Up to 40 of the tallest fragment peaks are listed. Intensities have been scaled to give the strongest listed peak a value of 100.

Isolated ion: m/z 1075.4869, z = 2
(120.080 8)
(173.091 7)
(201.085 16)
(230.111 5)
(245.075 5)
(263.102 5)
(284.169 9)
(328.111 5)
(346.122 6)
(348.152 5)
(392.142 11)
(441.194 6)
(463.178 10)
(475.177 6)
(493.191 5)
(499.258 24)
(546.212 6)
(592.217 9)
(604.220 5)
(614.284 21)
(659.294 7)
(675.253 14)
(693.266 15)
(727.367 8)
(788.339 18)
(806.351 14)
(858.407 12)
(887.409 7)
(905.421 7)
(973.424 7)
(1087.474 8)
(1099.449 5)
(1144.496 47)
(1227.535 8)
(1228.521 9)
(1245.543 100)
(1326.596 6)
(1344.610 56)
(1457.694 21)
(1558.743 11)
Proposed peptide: AEFDETLVTGNDMIDSQHK - very strong, 99%
Modifications: none; Theoretical neutral mass: 2148.9634 Da; Mass error: -1.9 ppm; Explained intensity: 93%; Backbone bonds with an ion: 15 of 18; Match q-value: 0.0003; Species: Blautia producta; Observed mass: 2148.959 Da; Residues the ladder does not order: A1-E2, S16-Q17, H18-K19
Assigned peaks: y2 at 284.169, y4 at 499.258, y5 at 614.284, y6 at 727.367, y7 at 858.407, y8 at 973.424, y9 at 1087.474, y10 at 1144.496, y11 at 1245.543, y12 at 1344.610, y13 at 1457.694, y14 at 1558.743, b2 at 201.085, b3 at 348.152, b4 at 463.178, b5 at 592.217, b6 at 693.266, b7 at 806.351, b8 at 905.421, y11-H2O at 1227.535, y11-NH3 at 1228.521, y12-H2O at 1326.596, b6-H2O at 675.253, b7-H2O at 788.339, b8-H2O at 887.409, a2 at 173.091, internal DE at 245.075, internal FD at 263.102, internal DET-H2O at 328.111, internal DET at 346.122, internal EFD at 392.142, internal FDET at 493.191, immonium F at 120.080

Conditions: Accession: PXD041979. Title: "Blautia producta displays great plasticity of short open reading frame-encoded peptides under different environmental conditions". Source species: Blautia producta ATCC 27340 = DSM 2950. Conditions of this sample: strain: DSM 2950; genome: CP039126; material: cells; time: exponential phase; medium: YCFA; extract: low-molecular-weight fraction, basic depletion (ACN/TEAB). The peptides result from digestion with trypsin. Fragmentation | HCD.